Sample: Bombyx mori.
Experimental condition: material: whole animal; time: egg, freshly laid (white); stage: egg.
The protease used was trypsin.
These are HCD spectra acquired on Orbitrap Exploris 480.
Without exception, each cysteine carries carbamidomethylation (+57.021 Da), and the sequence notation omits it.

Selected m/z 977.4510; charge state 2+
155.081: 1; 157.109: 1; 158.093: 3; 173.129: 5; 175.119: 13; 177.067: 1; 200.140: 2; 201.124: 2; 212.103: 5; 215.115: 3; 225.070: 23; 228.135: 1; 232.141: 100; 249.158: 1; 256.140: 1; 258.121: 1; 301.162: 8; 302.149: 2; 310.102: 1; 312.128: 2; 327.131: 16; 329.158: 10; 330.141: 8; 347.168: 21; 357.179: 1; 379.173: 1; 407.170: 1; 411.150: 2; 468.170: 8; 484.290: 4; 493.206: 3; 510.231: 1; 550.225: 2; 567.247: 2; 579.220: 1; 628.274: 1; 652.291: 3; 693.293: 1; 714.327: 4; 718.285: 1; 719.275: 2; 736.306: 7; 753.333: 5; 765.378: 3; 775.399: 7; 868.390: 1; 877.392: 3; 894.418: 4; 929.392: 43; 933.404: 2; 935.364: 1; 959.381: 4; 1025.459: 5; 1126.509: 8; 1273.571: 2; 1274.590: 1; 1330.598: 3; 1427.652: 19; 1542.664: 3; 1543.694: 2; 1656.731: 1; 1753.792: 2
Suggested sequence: TVPNDPGFTMELSMQMR
Probability: 99%
Mods: none | Elemental formula: C82H132N22O27S3 | Theoretical neutral mass: 1952.8794 Da | Precursor mass error: +4.1 ppm | Bonds covered: 12 of 16 | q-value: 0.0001 | Observed mass: 1952.887 Da | Order not shown by the fragments: T1-V2, S13-M16
Annotation:
* 157.109 = y1-H2O
* 158.093 = y1-NH3
* 173.129 = a2
* 175.119 = y1
* 201.124 = b2
* 302.149 = int. PGF
* 327.131 = int. PND
* 628.274 = int. PNDPGF
* 652.291 = y5
* 714.327 = y12++
* 765.378 = y6
* 868.390 = y15-H2O++
* 877.392 = y15++
* 894.418 = y7
* 1025.459 = y8
* 1126.509 = y9
* 1273.571 = y10
* 1330.598 = y11
* 1427.652 = y12
* 1542.664 = y13
* 1656.731 = y14